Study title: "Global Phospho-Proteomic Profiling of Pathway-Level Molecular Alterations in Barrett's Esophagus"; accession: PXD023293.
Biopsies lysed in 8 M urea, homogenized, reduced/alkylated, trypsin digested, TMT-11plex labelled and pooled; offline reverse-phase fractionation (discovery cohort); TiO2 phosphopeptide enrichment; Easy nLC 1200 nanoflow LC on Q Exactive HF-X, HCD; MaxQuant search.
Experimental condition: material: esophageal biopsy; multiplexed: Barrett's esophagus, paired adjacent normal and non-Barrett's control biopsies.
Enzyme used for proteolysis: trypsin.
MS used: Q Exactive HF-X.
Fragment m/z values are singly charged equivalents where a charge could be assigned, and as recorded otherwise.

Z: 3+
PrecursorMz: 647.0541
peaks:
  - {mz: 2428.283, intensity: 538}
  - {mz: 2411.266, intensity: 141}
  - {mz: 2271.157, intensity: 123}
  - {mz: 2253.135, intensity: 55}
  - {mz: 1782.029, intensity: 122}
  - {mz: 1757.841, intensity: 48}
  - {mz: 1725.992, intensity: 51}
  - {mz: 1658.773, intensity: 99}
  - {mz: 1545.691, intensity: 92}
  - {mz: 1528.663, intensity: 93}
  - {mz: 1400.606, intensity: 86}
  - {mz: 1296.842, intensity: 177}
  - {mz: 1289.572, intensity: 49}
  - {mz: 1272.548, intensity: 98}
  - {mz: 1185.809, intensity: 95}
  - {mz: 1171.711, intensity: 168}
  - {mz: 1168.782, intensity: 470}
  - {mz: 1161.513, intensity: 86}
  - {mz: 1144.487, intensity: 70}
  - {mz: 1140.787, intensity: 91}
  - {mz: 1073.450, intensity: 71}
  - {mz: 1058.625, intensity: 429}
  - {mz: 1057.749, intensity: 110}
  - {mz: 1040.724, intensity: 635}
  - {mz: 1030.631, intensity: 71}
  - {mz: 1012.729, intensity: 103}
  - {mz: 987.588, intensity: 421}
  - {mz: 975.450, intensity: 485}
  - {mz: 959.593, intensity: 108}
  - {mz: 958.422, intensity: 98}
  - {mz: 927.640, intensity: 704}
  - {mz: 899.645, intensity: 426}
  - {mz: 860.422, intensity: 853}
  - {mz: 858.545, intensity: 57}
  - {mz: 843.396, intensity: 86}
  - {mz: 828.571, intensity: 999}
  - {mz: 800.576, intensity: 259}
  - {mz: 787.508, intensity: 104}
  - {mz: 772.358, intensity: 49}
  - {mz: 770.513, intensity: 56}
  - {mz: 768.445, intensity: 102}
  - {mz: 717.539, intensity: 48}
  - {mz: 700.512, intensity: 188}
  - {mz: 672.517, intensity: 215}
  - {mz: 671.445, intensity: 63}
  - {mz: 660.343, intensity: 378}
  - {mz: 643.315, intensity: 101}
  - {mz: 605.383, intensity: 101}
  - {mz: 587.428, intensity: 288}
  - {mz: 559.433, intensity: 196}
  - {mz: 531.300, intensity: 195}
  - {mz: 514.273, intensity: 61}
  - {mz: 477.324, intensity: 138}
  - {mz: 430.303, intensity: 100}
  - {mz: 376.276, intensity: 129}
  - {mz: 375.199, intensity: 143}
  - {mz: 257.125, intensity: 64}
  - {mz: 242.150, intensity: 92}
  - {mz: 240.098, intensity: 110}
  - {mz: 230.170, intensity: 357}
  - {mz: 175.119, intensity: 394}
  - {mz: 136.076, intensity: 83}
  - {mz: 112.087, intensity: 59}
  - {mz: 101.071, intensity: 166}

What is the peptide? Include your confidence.
[TMT6plex]-K[TMT6plex]AEAEALYQTK[TMT6plex] - 99%

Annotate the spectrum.
y1 = 376.276, y2 = 477.324, y3 = 605.383, y4 = 768.445, b1 = 587.428, b3 = 787.508, b4 = 858.545, b5 = 987.588, b6 = 1058.625, b7 = 1171.711, a1 = 559.433, a5 = 959.593, a6 = 1030.631, imm Q = 101.071, imm Y = 136.076, whole tag = 230.170